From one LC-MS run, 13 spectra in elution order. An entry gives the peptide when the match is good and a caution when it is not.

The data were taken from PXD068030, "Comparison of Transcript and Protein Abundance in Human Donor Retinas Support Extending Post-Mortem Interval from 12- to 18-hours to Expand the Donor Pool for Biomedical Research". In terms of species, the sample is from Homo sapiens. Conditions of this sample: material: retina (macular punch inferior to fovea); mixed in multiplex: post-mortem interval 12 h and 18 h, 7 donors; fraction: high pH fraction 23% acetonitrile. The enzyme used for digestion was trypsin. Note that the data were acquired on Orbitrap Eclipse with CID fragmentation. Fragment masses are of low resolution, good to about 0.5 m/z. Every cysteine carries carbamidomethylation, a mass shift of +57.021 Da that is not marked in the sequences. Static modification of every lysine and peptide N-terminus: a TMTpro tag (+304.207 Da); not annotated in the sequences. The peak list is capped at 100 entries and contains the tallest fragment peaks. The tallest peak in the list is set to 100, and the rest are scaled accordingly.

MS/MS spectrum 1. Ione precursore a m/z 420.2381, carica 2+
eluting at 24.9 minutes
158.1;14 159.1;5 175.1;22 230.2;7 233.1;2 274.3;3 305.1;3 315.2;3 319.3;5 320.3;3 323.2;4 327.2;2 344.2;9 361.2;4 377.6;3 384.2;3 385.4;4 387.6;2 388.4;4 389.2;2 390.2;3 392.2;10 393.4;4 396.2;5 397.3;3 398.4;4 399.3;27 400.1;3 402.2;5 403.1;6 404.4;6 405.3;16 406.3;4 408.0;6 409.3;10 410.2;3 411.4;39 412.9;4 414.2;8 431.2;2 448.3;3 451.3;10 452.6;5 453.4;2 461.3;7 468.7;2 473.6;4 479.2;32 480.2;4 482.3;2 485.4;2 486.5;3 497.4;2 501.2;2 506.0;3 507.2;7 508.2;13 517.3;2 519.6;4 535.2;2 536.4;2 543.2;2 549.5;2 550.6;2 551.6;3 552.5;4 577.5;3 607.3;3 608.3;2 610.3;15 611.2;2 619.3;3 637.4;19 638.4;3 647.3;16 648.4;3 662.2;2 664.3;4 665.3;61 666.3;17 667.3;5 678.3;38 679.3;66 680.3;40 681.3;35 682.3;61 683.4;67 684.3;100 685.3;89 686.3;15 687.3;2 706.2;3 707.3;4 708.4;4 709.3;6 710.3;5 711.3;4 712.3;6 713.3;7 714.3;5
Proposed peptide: no confident match

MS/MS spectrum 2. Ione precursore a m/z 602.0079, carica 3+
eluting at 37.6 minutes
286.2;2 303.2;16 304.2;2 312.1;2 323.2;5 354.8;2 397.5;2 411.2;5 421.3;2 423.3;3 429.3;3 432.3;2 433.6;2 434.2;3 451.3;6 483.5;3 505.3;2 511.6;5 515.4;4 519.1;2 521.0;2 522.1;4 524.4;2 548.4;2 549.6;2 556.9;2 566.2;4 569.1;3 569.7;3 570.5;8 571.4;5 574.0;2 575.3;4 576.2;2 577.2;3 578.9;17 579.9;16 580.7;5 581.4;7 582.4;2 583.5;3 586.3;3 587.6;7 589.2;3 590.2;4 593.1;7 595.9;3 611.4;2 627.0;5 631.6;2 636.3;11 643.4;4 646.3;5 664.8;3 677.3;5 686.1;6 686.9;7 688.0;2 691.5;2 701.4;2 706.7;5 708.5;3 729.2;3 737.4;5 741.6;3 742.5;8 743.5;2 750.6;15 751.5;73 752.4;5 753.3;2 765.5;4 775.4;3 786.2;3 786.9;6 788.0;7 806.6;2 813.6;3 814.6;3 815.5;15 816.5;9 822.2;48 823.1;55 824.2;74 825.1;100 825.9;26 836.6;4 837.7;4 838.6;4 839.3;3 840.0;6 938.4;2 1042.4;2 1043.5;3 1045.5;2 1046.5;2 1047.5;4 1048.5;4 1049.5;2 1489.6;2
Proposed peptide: EKYEITEQR (confidence 95%)
Chemical formula: C67[13C]14H132N16[15N]4O25 | Precursor error: -0.3 ppm | Explained intensity: 19% | Bond coverage: 8 of 8
Peak identities: {"286.2": "y(2)-NH3+", "303.2": "y(2)+", "434.2": "b(1)+", "636.3": "b(5)++", "646.3": "y(5)+", "686.1": "y(8)++", "686.9": "b(6)++", "751.5": "b(7)++", "775.4": "y(6)+", "815.5": "b(8)++", "838.6": "a(2)+", "938.4": "y(7)+"}

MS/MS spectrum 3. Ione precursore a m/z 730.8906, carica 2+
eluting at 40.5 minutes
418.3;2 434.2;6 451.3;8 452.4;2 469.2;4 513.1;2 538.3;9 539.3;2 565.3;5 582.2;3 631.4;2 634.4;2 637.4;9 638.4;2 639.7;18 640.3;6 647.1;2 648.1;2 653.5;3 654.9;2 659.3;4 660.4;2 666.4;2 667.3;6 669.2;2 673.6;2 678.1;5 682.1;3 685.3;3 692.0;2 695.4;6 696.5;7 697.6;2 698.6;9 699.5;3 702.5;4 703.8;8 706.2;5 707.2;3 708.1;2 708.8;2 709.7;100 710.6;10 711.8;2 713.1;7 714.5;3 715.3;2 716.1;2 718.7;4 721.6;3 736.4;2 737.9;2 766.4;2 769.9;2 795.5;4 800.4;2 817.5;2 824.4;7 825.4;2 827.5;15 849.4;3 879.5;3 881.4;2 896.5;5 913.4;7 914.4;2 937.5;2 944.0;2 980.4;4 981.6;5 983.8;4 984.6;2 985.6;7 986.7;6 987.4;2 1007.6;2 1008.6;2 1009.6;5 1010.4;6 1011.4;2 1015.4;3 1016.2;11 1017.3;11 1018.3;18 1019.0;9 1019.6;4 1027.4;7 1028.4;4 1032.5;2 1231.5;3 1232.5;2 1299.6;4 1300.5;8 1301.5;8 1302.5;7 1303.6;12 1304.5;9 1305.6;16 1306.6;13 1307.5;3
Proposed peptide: EMCVGEK (confidence 75%); anything else (confidence 25%)
Peak identities: {"451.3": "y(1)+", "452.4": "y(1)+ iso1", "565.3": "b(2)+", "637.4": "y(3)+", "638.4": "y(3)+ iso1", "824.4": "b(4)+", "825.4": "b(4)+ iso1", "879.5": "y(5)-NH3+", "896.5": "y(5)+", "1009.6": "y(6)-H2O+", "1027.4": "y(6)+", "1028.4": "y(6)+ iso1"}

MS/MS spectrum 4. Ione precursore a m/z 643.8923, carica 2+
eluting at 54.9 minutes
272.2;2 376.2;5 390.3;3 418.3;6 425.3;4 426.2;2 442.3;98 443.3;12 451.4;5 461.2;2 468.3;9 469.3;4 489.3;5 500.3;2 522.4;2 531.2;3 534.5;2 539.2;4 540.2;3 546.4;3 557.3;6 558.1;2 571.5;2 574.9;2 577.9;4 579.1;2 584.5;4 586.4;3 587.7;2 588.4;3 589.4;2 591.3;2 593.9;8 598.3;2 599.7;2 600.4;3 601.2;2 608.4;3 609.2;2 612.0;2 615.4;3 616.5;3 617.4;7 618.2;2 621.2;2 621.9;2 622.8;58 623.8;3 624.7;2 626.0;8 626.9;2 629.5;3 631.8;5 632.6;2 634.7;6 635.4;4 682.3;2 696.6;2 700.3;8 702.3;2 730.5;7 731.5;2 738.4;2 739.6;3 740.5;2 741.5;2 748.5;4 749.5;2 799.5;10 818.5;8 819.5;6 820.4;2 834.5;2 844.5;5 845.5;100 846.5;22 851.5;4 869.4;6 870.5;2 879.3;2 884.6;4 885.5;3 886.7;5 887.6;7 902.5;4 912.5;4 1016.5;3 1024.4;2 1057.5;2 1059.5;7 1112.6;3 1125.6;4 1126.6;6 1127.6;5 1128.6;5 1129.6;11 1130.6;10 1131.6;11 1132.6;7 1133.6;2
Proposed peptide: AIASTPGPLR (confidence 30%); anything else (confidence 70%)
Peak identities: {"376.2": "b(1)+", "425.3": "y(4)-NH3+", "442.3": "y(4)+", "443.3": "y(4)+ iso1", "489.3": "b(2)+", "539.2": "y(5)+", "629.5": "b(4)-H2O+", "730.5": "b(5)-H2O+", "731.5": "b(5)-H2O+ iso1", "748.5": "b(5)+", "749.5": "b(5)+ iso1", "845.5": "b(6)+", "846.5": "b(6)+ iso1", "902.5": "b(7)+", "1112.6": "b(9)+"}

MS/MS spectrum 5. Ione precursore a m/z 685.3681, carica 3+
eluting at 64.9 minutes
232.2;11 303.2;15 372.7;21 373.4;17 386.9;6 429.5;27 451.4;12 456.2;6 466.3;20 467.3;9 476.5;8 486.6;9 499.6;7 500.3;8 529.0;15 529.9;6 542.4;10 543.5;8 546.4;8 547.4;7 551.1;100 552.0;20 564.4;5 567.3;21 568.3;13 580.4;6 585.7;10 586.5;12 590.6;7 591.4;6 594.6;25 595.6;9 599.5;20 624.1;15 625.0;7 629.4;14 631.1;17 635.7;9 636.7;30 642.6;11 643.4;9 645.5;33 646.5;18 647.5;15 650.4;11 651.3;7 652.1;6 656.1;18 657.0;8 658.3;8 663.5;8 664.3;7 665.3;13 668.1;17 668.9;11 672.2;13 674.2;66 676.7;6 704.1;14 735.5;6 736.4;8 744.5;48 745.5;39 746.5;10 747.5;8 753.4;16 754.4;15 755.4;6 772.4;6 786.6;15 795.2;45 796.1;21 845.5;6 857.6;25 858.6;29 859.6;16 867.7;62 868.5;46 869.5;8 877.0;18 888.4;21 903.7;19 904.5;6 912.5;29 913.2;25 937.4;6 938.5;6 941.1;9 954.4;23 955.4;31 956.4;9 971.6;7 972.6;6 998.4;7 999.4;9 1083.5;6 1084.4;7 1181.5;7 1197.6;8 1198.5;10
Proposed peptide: LQVVLNESNADTYAGR (confidence 90%)
Chemical formula: C82[13C]7H145N23[15N]2O30 | Precursor error: +2.9 ppm | Explained intensity: 36% | Bond coverage: 12 of 15
Peak identities: {"232.2": "y(2)+", "303.2": "y(3)+", "466.3": "y(4)+", "542.4": "y(10)++", "546.4": "b(2)+", "551.1": "b(7)++", "567.3": "y(5)+", "594.6": "b(8)++", "599.5": "y(11)++", "642.6": "b(9)-H2O++", "645.5": "b(3)+", "646.5": "b(3)+ iso1", "656.1": "y(12)++", "665.3": "y(6)-NH3+", "744.5": "b(4)+ or b(11)++", "753.4": "y(7)+", "795.2": "b(12)++", "857.6": "b(5)+", "867.7": "b(13)-H2O++", "954.4": "y(9)+", "971.6": "b(6)+", "1083.5": "y(10)+", "1197.6": "y(11)+"}

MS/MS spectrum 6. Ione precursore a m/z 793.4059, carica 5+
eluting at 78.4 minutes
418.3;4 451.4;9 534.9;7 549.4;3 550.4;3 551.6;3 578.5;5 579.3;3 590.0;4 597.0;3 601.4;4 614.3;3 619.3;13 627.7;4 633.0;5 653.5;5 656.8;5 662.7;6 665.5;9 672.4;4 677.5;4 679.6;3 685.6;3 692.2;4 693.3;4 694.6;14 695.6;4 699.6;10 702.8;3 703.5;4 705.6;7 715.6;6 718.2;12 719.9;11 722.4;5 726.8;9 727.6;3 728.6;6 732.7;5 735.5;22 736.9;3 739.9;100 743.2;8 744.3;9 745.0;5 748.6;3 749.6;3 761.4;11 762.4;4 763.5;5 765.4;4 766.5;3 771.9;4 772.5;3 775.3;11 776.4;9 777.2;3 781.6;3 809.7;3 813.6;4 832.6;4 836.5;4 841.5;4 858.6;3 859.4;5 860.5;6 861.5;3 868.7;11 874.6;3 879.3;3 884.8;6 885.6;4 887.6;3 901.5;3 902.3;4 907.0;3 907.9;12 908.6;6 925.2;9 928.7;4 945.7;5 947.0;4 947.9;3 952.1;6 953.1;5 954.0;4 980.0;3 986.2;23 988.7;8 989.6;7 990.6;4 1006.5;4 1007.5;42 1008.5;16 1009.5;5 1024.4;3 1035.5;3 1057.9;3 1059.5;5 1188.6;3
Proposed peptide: none found

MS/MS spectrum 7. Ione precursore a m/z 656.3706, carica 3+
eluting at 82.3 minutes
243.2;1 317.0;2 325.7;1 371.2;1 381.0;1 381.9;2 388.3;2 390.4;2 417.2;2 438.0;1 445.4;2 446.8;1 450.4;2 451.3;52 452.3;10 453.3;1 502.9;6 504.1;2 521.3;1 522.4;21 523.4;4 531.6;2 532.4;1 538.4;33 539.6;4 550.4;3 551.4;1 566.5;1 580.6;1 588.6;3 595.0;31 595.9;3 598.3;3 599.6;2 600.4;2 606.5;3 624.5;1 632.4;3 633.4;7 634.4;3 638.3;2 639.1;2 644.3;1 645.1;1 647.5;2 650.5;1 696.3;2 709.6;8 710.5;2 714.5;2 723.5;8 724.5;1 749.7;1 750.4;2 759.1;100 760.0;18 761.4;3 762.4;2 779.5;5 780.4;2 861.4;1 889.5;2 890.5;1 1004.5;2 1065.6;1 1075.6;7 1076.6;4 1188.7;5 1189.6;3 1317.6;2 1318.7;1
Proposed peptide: LNDLEDALQQAK selected as M+1 (confidence 90%)
Chemical formula: C73[13C]14H146N18[15N]4O28 | Explained intensity: 45% | Bond coverage: 6 of 11
Peak identities: {"451.3": "y(1)+", "452.3": "y(1)+ iso1", "502.9": "b(6)++", "522.4": "y(2)+", "523.4": "y(2)+ iso1", "538.4": "b(7)++", "595.0": "b(8)++", "632.4": "y(3)-H2O+", "633.4": "y(3)-NH3+", "634.4": "y(3)-NH3+ iso1", "889.5": "b(5)+", "890.5": "b(5)+ iso1", "1075.6": "b(7)+", "1076.6": "b(7)+ iso1", "1188.7": "b(8)+"}

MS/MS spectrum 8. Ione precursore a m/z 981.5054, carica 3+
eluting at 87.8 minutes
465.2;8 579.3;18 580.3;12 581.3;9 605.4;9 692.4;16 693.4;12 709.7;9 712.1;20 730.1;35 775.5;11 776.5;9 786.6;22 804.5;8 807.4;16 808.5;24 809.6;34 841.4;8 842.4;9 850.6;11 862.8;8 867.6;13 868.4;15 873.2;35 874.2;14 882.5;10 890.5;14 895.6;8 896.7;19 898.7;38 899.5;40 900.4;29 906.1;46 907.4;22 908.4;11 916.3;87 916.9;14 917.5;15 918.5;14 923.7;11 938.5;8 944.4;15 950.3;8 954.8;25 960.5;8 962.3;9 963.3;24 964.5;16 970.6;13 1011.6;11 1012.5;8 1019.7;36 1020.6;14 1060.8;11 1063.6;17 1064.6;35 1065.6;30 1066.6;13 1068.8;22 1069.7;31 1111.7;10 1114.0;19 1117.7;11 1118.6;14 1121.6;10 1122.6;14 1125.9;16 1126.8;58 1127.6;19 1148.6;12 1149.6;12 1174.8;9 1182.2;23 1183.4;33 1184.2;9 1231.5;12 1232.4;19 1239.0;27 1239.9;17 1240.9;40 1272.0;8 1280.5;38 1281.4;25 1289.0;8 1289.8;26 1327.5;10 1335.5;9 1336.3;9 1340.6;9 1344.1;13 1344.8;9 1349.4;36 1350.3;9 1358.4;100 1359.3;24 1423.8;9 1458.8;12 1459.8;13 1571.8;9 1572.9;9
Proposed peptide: unassigned

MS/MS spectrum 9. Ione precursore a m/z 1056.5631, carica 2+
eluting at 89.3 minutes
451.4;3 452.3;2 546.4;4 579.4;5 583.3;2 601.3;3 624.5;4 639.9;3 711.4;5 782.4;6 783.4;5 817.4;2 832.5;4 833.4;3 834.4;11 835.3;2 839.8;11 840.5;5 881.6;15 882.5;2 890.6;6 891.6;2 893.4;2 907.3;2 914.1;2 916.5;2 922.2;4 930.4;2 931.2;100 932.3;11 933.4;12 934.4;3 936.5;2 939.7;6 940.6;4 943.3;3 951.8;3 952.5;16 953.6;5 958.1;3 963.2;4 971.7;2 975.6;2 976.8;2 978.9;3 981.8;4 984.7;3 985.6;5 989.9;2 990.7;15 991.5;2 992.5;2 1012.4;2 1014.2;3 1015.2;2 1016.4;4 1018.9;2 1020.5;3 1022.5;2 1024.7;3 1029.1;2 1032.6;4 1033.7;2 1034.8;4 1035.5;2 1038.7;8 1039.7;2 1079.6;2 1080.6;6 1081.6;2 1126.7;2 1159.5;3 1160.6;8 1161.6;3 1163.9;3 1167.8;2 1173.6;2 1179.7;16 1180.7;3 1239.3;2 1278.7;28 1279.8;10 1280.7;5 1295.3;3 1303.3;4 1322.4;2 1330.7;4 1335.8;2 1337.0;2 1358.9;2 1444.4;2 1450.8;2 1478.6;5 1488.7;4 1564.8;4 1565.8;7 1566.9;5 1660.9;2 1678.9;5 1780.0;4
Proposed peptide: unknown

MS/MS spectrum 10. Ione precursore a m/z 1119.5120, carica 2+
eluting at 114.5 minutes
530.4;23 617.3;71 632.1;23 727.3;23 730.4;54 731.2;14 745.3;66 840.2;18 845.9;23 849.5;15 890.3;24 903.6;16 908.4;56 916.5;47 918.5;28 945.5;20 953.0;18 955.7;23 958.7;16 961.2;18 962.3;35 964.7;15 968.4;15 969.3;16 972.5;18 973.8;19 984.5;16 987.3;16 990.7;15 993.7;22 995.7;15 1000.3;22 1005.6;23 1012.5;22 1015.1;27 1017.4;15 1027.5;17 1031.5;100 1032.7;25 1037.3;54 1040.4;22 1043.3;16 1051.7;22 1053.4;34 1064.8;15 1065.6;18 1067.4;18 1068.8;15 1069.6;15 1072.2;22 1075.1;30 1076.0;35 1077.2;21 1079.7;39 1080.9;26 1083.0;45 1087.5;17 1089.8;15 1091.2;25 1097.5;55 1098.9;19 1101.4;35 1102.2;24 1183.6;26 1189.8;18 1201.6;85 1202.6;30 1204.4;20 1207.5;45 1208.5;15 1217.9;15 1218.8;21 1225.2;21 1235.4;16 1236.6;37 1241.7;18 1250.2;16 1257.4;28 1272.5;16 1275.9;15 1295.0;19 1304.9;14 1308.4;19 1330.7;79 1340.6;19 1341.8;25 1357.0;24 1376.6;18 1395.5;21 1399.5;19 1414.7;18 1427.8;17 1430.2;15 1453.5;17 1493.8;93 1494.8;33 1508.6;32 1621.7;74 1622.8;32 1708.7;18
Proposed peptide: unknown

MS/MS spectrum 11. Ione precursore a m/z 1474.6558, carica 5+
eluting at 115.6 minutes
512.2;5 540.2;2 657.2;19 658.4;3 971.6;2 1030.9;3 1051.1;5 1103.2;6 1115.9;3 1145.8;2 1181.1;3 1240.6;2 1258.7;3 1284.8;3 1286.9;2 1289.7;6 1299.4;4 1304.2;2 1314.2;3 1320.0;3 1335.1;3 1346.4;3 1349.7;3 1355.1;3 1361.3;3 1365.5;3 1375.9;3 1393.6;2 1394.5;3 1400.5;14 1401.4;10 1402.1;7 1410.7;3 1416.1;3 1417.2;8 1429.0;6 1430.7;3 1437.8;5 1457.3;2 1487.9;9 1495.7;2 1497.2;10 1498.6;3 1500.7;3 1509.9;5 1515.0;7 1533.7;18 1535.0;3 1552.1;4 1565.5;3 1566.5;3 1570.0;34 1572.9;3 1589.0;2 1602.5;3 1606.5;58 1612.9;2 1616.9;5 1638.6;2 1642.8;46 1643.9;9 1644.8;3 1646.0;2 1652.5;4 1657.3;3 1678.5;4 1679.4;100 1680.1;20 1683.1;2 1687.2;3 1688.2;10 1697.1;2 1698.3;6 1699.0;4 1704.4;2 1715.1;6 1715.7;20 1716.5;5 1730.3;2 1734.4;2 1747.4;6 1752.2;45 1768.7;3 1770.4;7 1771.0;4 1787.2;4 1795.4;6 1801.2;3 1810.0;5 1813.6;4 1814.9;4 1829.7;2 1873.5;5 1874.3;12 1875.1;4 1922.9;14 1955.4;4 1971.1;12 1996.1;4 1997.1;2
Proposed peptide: unknown

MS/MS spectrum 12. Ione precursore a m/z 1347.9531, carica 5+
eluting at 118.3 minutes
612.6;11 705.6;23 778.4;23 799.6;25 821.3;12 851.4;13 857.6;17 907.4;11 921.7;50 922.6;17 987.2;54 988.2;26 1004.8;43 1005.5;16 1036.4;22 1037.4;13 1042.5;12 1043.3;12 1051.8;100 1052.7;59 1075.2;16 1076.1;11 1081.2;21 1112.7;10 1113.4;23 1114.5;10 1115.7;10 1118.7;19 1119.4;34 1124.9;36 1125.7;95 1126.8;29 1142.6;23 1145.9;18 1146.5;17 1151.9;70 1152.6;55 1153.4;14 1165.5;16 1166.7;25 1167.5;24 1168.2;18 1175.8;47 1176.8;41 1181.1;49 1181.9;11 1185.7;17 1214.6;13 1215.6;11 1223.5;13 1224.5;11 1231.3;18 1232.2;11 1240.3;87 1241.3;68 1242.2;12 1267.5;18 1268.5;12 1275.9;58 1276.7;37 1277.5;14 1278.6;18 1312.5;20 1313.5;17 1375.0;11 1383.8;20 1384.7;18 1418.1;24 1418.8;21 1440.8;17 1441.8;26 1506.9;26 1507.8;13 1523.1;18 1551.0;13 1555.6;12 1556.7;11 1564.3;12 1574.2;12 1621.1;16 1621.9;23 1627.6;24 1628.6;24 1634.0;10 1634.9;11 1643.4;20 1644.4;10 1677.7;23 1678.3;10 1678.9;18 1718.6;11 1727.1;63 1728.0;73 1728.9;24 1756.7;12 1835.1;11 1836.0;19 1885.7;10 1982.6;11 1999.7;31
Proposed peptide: no peptide assigned

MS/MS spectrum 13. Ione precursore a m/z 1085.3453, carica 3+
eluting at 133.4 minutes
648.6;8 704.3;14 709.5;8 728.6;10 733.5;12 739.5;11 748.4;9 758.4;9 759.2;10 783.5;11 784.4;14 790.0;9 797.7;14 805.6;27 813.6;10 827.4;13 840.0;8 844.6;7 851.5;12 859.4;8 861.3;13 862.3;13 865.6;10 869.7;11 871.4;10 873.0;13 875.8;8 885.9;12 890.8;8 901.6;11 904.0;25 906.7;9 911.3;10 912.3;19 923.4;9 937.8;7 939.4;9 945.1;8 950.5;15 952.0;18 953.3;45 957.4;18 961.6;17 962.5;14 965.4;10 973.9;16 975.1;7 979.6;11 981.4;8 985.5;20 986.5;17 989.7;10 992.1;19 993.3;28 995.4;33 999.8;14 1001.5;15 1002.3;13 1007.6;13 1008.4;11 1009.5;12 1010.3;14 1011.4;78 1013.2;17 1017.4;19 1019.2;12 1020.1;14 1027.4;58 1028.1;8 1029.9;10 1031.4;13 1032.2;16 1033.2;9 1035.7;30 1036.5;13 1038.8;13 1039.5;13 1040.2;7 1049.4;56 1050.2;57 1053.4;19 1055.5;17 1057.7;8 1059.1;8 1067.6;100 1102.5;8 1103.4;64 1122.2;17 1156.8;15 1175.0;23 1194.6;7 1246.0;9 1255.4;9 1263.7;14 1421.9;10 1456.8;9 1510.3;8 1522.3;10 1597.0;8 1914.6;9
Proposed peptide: no reliable match